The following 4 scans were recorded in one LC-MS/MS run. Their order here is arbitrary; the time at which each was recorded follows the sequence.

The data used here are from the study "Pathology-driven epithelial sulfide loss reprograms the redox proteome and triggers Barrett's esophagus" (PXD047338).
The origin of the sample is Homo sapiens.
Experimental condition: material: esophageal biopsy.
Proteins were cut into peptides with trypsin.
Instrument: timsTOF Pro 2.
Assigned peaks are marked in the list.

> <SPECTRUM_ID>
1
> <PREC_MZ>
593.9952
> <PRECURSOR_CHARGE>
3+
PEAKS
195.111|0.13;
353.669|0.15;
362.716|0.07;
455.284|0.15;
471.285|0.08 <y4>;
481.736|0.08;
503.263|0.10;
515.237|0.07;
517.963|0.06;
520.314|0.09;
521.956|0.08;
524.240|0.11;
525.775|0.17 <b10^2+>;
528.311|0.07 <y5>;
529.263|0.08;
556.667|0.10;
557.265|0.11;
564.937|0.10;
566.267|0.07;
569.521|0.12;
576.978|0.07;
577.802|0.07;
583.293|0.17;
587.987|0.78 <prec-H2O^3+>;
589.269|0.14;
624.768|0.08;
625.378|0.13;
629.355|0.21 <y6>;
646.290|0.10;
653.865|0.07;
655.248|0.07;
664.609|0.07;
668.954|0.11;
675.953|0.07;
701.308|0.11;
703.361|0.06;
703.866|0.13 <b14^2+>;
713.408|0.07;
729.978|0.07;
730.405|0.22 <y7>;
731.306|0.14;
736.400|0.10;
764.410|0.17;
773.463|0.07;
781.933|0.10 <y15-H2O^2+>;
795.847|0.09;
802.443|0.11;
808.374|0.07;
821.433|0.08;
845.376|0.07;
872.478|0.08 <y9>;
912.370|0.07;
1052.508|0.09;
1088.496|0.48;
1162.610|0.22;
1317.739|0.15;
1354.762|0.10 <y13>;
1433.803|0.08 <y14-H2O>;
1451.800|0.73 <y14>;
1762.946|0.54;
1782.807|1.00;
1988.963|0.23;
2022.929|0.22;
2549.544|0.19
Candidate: QAEPPKKEAATTGPQVK, high, 90%
Elution time: 14.5 minutes

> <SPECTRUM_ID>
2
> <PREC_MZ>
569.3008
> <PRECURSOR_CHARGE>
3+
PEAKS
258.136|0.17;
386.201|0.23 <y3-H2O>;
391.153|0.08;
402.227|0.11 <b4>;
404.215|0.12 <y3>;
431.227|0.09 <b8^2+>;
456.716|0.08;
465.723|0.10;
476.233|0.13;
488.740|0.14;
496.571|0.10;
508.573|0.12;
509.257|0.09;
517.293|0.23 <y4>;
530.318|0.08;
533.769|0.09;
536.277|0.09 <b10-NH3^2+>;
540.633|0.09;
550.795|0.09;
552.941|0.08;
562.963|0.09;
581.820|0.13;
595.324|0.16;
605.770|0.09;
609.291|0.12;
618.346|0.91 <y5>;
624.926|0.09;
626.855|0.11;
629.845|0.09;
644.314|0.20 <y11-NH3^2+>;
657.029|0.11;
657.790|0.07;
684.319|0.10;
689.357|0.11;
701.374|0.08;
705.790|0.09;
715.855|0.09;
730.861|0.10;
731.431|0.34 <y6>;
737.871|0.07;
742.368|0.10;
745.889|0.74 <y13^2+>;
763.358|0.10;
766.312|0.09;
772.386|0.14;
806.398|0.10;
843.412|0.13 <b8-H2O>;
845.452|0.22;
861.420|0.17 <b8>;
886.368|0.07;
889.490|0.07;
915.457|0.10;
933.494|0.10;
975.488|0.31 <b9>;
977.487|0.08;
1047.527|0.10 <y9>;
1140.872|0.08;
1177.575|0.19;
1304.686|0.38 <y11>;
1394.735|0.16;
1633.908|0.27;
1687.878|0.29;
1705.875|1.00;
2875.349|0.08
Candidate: SKSVKEDSNLTLQEK, very high, 99%
Elution time: 22.6 minutes

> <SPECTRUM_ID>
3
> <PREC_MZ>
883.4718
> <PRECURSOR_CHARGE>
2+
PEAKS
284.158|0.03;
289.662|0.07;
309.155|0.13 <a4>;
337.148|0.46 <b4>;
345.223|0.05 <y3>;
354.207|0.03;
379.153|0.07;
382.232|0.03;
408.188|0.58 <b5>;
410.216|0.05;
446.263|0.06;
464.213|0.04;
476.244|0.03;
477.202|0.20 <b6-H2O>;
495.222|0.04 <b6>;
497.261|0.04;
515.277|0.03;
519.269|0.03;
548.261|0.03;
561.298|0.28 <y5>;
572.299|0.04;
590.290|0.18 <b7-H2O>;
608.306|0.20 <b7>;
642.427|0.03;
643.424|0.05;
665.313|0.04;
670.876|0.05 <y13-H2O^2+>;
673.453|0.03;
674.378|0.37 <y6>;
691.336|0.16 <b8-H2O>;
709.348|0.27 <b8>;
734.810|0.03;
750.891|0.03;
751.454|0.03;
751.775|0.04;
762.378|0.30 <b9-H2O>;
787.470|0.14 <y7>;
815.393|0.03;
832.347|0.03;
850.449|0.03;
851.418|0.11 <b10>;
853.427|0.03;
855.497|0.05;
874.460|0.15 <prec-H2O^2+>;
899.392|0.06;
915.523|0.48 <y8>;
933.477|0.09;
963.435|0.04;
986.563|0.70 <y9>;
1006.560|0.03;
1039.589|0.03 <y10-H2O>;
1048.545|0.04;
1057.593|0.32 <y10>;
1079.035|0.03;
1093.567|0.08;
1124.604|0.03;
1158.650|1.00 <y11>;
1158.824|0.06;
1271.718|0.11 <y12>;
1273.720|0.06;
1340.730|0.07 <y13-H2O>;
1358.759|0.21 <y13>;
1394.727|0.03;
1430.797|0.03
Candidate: (pyro)-QPGAASLTAAQLLDTLGR, very high, 99%
Elution time: 133.2 minutes

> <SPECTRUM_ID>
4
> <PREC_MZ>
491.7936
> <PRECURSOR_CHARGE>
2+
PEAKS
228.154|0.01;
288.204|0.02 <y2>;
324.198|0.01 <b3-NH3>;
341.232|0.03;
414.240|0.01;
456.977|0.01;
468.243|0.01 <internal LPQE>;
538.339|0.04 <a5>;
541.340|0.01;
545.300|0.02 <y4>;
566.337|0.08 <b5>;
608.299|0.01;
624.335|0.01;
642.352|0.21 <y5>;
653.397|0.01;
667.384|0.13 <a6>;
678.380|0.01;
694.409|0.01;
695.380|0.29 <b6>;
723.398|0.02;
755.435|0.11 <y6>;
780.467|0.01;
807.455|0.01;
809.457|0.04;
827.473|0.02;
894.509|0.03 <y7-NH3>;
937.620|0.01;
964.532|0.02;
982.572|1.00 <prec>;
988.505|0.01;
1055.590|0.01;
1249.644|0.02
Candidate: ARLPQEIR, very high, 99%
Elution time: 25.6 minutes